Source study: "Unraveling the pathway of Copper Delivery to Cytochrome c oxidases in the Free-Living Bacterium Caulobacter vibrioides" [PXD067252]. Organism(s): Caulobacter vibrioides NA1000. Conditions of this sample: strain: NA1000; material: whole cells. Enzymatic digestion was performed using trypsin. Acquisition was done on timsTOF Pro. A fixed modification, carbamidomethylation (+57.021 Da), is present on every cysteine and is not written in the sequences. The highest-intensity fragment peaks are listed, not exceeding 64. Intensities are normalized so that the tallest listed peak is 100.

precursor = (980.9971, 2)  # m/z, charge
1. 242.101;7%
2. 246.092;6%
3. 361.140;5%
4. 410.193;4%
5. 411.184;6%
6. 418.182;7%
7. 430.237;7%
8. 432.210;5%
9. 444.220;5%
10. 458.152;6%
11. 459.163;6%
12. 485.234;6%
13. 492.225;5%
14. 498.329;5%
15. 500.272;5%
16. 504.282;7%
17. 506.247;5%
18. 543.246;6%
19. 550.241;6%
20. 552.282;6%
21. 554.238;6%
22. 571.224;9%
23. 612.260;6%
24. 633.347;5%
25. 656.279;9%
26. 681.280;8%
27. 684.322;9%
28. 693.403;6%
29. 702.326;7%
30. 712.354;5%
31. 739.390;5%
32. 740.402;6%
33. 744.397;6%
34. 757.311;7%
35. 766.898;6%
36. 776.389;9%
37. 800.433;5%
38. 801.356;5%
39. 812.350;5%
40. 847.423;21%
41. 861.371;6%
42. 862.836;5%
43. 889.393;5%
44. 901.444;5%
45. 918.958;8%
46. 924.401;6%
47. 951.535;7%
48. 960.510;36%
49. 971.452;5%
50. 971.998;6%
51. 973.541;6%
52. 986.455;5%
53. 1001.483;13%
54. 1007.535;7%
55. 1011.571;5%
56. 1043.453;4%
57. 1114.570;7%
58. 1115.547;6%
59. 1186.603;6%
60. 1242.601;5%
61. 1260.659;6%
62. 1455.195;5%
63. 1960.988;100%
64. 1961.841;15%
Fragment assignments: [(504.282, "y4"), (571.224, "b6-18"), (684.322, "b7-18"), (702.326, "b7"), (776.389, "y7"), (847.423, "y8"), (960.510, "y9"), (971.998, "precursor-18^2+"), (1001.483, "b10"), (1114.570, "b11"), (1960.988, "precursor")]
Possible peptides:
  LSDGSEIDALLASGQSLER - strong, 90%
Modified residues: none
Formula: C81H137N23O33
Precursor mass error: +2.4 ppm
Bonds covered: 5 of 18
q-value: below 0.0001
Order taken from the database: L1-I7, D8-L10, S13-Q15, S16-R19